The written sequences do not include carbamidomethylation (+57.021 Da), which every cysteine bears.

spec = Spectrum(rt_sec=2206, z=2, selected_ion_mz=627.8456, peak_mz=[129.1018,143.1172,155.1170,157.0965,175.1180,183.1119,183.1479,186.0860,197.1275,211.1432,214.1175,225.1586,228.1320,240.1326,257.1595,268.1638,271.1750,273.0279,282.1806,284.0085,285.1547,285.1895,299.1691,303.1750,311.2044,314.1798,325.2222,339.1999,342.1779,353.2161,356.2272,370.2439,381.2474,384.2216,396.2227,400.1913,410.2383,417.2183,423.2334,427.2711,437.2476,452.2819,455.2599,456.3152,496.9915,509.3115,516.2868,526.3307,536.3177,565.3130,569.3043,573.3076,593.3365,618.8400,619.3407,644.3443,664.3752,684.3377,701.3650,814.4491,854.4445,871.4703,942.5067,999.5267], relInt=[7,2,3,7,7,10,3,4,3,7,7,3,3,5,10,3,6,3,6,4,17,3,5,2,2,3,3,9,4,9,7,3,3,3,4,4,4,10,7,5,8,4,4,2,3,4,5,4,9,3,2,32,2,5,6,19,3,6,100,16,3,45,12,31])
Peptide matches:
- VGVGAGLGAGVNQR (prob. 99%)
Theoretical neutral mass: 1253.6840 Da | Backbone bonds with an ion: 12 of 13 | From protein: Transcription factor SOX-2 (SOX2, P48431) | Protein positions: 143-156 | Protein's organism: Homo sapiens | Order not fixed by the main ion series: V1-G2
Ions assigned: 175.1180 is y1+, 303.1750 is y2+, 417.2183 is y3+, 516.2868 is y4+, 573.3076 is y5+, 644.3443 is y6+, 701.3650 is y7+, 814.4491 is y8+, 871.4703 is y9+, 942.5067 is y10+, 999.5267 is y11+, 157.0965 is b2+, 384.2216 is b5+, 400.1913 is y3-NH3+, 684.3377 is y7-NH3+, 854.4445 is y9-NH3+, 423.2334 is b6-H2O+, 536.3177 is b7-H2O+, 593.3365 is b8-H2O+, 664.3752 is b9-H2O+, 129.1018 is a2+, 356.2272 is a5+, 618.8400 is precursor-H2O++, 186.0860 is int. GAG, 214.1175 is int. VN, 228.1320 is int. VGA, 285.1547 is int. GVGA, 299.1691 is int. GAGL, 342.1779 is int. VNQ, 619.3407 is precursor-H2O++ isotope

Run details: Sample: Homo sapiens. The peptide ions were fragmented by HCD.